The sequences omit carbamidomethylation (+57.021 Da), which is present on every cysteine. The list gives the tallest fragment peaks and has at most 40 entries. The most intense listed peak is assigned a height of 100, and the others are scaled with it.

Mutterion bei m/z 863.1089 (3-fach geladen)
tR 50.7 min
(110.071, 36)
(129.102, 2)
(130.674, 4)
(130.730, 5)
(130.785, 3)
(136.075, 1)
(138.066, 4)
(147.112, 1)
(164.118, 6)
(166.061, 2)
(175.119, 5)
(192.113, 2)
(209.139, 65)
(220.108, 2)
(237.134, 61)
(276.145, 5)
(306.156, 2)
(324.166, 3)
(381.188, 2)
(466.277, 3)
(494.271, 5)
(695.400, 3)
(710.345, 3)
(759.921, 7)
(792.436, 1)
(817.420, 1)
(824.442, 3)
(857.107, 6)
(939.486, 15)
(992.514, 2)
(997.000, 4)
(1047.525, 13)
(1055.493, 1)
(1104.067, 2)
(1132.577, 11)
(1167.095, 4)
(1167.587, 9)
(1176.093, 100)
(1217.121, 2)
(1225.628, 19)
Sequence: HVSGITDTEEERIKEAAAYIAQR, probability 0.99
Chemical formula: C110H179N33O39 | Calculated mass: 2586.3038 Da | Source protein: Myomesin-1 (MYOM1, P52179) | Position in protein: 147-169 | Order not shown by the fragments: T8-E9, R12-K14, E15-A16, A17-Q22
Peak assignments:
110.071: Imm-H
136.075: Imm-Y
175.119: y1
209.139: a2
237.134: b2
306.156: b3-H2O
324.166: b3
381.188: b4
466.277: a5
494.271: b5
695.400: y12^2+
710.345: b7
759.921: y13^2+
792.436: y7
817.420: y22^3+
824.442: y14^2+
857.107: precursor-H2O^3+
939.486: y16^2+
992.514: y9
997.000: y17^2+
1047.525: y18^2+
1104.067: y19^2+
1132.577: y20^2+
1167.095: y21-H2O^2+
1167.587: y21-NH3^2+
1176.093: y21^2+
1217.121: y22-NH3^2+
1225.628: y22^2+

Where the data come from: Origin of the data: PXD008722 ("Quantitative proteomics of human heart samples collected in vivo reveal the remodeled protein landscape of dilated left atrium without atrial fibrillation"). Species: Homo sapiens. Conditions of this sample: material: right atrium biopsy; clinical group: mitral valve regurgitation; fraction: 3. The peptides result from digestion with trypsin. Spectra were acquired by HCD fragmentation; the instrument was Q Exactive.